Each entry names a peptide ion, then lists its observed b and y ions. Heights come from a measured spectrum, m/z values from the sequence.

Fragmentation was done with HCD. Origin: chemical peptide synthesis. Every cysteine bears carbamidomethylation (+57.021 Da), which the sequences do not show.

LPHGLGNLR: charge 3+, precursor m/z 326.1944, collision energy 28
(174.605 1) = b3++
(175.119 12) = y1
(288.203 10) = y2
(348.203 2) = b3
(383.720 99) = y7++
(402.246 8) = y3
(405.224 8) = b4
(432.246 30) = y8++
(459.267 34) = y4
(572.352 12) = y5
(575.330 2) = b6
(629.373 100) = y6
(689.373 2) = b7
(766.432 15) = y7

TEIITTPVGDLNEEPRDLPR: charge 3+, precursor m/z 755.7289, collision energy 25
(175.119 3) = y1
(231.098 36) = b2
(344.182 31) = b3
(385.256 6) = y3
(457.266 10) = b4
(558.313 3) = b5
(619.828 7) = y10++
(659.361 2) = b6
(677.341 1) = y11++
(705.852 6) = y12++
(753.437 2) = y6
(755.386 43) = y13++
(756.414 48) = b7
(803.913 100) = y14++
(854.437 37) = y15++
(904.961 89) = y16++
(961.503 48) = y17++
(1018.045 20) = y18++

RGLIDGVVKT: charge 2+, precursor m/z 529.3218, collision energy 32
(120.066 4) = y1
(248.160 55) = y2
(306.677 3) = b6++
(347.229 9) = y3
(356.211 2) = b7++
(440.298 3) = b4
(469.793 1) = b9++
(503.319 6) = y5
(555.325 28) = b5
(612.346 27) = b6
(711.415 75) = b7
(810.483 100) = b8
(938.578 2) = b9

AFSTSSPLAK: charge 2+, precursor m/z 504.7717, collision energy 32
(147.113 6) = y1
(218.150 8) = y2
(219.113 33) = b2
(306.145 5) = b3
(331.234 1) = y3
(428.287 29) = y4
(515.319 12) = y5
(602.351 34) = y6
(703.398 27) = y7
(790.430 100) = y8
(937.499 2) = y9